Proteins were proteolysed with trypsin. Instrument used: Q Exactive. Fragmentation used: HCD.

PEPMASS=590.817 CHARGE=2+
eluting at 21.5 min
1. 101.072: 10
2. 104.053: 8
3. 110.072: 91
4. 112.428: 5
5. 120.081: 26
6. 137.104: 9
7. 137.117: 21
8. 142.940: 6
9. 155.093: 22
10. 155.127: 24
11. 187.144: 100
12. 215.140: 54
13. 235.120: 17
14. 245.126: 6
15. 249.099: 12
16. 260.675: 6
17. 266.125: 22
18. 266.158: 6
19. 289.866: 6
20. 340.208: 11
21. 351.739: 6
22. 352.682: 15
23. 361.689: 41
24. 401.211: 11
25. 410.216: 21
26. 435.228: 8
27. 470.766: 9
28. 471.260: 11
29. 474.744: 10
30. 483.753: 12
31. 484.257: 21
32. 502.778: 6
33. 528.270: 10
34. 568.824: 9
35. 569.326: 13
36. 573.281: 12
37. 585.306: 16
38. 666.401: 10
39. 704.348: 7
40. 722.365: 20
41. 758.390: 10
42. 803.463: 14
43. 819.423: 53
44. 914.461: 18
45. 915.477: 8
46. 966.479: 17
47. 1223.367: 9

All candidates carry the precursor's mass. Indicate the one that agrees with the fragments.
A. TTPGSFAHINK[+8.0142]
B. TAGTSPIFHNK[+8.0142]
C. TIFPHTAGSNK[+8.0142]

Answer: C
Matched ions (b and y): 1 for A, 1 for B and 10 for C.

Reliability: 99%
What each peak is: 155.13 is y1 | 484.26 is y5 | 585.31 is y6 | 722.37 is y7 | 361.69 is y7 2+ | 819.42 is y8 | 410.22 is y8 2+ | 966.48 is y9 | 483.75 is y9 2+ | 215.14 is b2 | 137.12 is y1-H2O | 704.35 is y7-H2O | 352.68 is y7-H2O 2+ | 401.21 is y8-H2O 2+ | 474.74 is y9-H2O 2+ | 187.14 is a2 | 235.12 is int. PH | 110.07 is Imm-H | 120.08 is Imm-F